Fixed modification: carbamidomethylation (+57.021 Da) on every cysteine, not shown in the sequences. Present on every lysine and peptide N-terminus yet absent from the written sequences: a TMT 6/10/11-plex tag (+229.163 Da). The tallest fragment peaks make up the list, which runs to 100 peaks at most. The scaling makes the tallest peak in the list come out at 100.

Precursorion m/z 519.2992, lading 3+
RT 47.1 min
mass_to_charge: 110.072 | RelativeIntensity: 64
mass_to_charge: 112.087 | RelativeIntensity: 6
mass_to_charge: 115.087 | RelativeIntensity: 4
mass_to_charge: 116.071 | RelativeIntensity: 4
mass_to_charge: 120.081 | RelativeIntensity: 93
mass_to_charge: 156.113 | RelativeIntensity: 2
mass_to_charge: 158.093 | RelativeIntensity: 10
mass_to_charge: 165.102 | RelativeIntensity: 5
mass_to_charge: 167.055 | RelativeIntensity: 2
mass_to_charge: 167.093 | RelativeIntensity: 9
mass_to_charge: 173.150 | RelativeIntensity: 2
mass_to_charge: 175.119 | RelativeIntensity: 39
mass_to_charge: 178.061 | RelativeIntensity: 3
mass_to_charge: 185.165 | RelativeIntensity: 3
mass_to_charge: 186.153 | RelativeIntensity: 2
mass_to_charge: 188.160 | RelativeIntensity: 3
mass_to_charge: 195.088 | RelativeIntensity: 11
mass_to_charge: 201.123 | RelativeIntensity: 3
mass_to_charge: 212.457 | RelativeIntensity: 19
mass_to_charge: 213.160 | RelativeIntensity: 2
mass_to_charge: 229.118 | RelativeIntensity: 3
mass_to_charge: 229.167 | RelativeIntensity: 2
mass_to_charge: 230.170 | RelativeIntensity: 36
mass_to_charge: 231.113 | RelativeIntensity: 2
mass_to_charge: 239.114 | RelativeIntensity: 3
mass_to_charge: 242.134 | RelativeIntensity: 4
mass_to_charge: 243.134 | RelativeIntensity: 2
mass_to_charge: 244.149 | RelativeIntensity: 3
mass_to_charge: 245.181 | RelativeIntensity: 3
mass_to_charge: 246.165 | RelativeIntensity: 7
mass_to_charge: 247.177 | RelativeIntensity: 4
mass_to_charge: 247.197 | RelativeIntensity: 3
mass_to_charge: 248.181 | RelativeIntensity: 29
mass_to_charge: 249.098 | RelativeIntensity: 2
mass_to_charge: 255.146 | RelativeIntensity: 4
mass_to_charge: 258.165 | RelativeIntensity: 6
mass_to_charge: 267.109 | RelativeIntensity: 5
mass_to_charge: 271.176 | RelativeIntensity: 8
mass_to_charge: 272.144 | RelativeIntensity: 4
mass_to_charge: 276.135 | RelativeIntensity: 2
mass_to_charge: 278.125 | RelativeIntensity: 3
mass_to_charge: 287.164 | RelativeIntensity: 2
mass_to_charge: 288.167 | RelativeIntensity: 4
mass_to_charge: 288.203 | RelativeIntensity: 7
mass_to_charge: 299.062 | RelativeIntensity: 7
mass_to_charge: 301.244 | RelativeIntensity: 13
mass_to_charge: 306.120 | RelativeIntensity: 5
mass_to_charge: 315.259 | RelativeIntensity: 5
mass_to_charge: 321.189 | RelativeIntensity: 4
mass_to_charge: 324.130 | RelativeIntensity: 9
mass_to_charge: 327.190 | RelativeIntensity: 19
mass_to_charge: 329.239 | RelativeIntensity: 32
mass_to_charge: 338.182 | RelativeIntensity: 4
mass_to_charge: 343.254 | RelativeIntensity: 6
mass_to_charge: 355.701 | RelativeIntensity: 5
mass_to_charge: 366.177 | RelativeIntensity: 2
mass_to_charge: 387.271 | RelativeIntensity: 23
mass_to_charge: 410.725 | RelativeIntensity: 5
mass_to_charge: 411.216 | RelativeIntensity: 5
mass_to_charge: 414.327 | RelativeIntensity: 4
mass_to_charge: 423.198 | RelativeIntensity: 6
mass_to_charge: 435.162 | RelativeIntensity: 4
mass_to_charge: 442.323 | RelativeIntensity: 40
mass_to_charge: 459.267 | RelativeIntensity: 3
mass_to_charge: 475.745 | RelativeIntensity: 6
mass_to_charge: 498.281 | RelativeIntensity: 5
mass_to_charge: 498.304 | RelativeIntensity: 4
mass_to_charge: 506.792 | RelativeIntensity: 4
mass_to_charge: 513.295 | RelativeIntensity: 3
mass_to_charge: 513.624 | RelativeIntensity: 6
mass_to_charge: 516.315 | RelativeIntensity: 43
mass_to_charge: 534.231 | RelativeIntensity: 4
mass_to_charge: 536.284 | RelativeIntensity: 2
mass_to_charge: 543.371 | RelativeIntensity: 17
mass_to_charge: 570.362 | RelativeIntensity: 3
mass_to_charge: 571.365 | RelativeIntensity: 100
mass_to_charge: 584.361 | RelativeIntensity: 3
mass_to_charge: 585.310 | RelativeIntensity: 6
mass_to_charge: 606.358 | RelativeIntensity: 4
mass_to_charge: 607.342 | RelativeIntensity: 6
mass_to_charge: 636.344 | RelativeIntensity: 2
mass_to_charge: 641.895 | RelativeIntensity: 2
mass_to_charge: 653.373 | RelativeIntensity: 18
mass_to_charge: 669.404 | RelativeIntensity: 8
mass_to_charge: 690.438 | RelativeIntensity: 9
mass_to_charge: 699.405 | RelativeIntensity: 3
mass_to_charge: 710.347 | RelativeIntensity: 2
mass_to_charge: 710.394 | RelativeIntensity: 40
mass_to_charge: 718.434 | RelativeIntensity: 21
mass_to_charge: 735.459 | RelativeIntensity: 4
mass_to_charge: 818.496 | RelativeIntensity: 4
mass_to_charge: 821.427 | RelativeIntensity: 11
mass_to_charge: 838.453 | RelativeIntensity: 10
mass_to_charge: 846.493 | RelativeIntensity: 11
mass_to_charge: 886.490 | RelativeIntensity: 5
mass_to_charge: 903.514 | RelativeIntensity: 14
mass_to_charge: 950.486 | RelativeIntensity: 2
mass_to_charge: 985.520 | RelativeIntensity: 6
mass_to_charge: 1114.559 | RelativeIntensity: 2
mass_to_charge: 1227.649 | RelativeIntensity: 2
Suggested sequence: VLEFQGHEVLR (prob. 0.99)
Modifications: only the fixed ones; Elemental formula: C68[13C]4H115N18[15N]O19; Theoretical neutral mass: 1554.8721 Da; Error: +2.3 ppm; Intensity explained: 79%; Bonds covered: 10 of 10; Neutral mass: 1554.876 Da; Order taken from the database: none
Annotated peaks: 110.072 (imm H), 112.087 (imm R-NH3), 120.081 (imm F), 158.093 (y_1-NH3), 167.093 (int. GH-CO), 175.119 (y_1), 185.165 (int. VL-CO), 195.088 (int. GH), 201.123 (int. EV-CO), 213.160 (int. VL), 229.118 (int. EV), 230.170 (tag ion), 239.114 (int. HE-CO), 243.134 (int. LE), 249.098 (int. HE-H2O), 267.109 (int. HE), 271.176 (y_2-NH3), 276.135 (int. FQ), 288.203 (y_2), 301.244 (a_1), 306.120 (int. GHE-H2O), 324.130 (int. GHE), 327.190 (y_5²⁺), 329.239 (b_1), 355.701 (y_6²⁺), 366.177 (int. HEV), 387.271 (y_3), 410.725 (y_7-H2O²⁺), 411.216 (y_7-NH3²⁺), 414.327 (a_2), 423.198 (int. GHEV), 442.323 (b_2), 498.304 (y_4-H2O), 513.295 (p-H2O³⁺), 513.624 (p-NH3³⁺), 516.315 (y_4), 543.371 (a_3), 571.365 (b_3), 585.310 (b_8²⁺), 636.344 (y_5-NH3), 653.373 (y_5), 690.438 (a_4), 710.394 (y_6), 718.434 (b_4), 818.496 (a_5), 821.427 (y_7-NH3), 838.453 (y_7), 846.493 (b_5), 886.490 (b_6-NH3), 903.514 (b_6), 985.520 (y_8), 1114.559 (y_9), 1227.649 (y_10)

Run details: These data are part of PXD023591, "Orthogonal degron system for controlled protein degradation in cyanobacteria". Sample origin: Synechococcus elongatus PCC 7942 = FACHB-805. The sample: strain: PCC 7942; method: TMT labelling, nanoLC-MS/MS Q Exactive HF-X, HCD DDA; mixed conditions: uninduced, 2 h induced, 4 h induced degron system (3 replicates each). enzyme=trypsin.